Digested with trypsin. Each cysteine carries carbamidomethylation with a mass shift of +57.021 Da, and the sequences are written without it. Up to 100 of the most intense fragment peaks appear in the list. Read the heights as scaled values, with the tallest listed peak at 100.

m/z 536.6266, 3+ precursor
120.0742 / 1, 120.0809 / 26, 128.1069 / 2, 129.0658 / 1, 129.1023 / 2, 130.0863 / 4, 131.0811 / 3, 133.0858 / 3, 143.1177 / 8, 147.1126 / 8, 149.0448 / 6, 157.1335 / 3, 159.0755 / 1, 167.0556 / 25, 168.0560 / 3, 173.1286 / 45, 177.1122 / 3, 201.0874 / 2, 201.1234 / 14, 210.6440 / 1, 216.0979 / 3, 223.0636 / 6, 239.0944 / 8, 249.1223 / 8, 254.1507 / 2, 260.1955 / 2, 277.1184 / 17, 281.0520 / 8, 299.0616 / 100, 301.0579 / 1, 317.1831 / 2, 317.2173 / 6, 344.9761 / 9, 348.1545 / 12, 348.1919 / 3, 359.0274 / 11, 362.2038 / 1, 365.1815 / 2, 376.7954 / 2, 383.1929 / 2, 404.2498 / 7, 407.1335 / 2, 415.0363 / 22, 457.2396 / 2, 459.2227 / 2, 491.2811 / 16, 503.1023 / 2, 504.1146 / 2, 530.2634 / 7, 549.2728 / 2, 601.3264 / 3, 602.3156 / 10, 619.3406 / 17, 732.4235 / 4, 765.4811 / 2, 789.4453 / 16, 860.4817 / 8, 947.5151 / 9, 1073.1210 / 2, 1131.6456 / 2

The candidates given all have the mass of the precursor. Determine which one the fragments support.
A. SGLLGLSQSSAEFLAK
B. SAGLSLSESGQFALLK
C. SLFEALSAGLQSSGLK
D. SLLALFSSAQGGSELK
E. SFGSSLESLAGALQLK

SLFEALSAGLQSSGLK, labeled C. A count of matched b and y ions gives 3 for A, 4 for B, 13 for C, 4 for D and 2 for E.

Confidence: firm
Assignments:
ion	m/z
y1 +K	147.1126
y2 +L	260.1955
y3 +G	317.2173
y4 +S	404.2498
y5 +S	491.2811
y6 +Q	619.3406
y7 +L	732.4235
y8 +G	789.4453
y9 +A	860.4817
y10 +S	947.5151
y12 +AL	1131.6456
b2 +SL	201.1234
b3 +F	348.1919
y1-H2O	129.1023
y1-NH3	130.0863
y6-H2O	601.3264
y6-NH3	602.3156
b4-H2O	459.2227
b5-H2O	530.2634
a2	173.1286
int(AG)	129.0658
int(SA-CO)	131.0811
int(SA)	159.0755
int(EA)	201.0874
int(QS)	216.0979
int(FE-CO)	249.1223
int(FE)	277.1184
int(FEA)	348.1545
immonium F	120.0809